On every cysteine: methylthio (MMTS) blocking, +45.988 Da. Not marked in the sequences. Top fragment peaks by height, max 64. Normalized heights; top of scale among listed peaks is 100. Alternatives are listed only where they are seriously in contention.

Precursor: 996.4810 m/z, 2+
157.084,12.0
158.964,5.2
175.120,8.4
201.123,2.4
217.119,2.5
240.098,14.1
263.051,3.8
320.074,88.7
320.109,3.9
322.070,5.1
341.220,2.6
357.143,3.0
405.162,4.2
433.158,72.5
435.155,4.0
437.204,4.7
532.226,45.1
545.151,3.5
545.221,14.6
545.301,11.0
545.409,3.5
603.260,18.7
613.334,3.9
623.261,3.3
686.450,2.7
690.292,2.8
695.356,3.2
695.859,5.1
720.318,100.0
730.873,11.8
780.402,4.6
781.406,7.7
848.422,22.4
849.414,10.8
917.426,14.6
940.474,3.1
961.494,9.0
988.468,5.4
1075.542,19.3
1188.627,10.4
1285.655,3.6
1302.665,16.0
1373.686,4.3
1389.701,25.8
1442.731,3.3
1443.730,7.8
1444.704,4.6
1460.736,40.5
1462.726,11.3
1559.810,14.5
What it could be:
  (+42.01)-ACGLVASNLNLKPGECLR, high, 99%
Formula: C82H142N24O25S4
Monoisotopic mass: 1990.9461 Da
Matched intensity: 81%
Cleavages seen: 14 of 17
From protein: Galectin-1 (LGALS1, P09382)
Protein positions: 2-19
Protein's organism: Homo sapiens
Stretches of unproven order: A1-C2, G14-E15, C16-L17
Interpreted peaks:
- 175.120: y1
- 437.204: y3
- 623.261: y5
- 720.318: y6
- 848.422: y7
- 961.494: y8
- 1075.542: y9
- 1188.627: y10
- 1302.665: y11
- 1389.701: y12
- 695.356: y12^2+
- 1460.736: y13
- 730.873: y13^2+
- 1559.810: y14
- 780.402: y14^2+
- 263.051: b2
- 320.074: b3
- 433.158: b4
- 532.226: b5
- 603.260: b6
- 690.292: b7
- 917.426: b9
- 1285.655: y11-NH3
- 1442.731: y13-H2O
- 1443.730: y13-NH3
- 405.162: a4
- 320.109: int(CGL)
- 341.220: int(LNL)
- 695.859: y12^2+ isotope

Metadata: In terms of species, the sample is from Homo sapiens. Recorded for this sample: strain: HEK293T; material: cells (anti-FLAG immunoprecipitate); treatment: empty vector control; time: 48 h after transfection; extract: glycine eluate, trypsin digest. Protease for the digest: trypsin. The peptide ions were fragmented by HCD; the mass spectrometer was Q Exactive.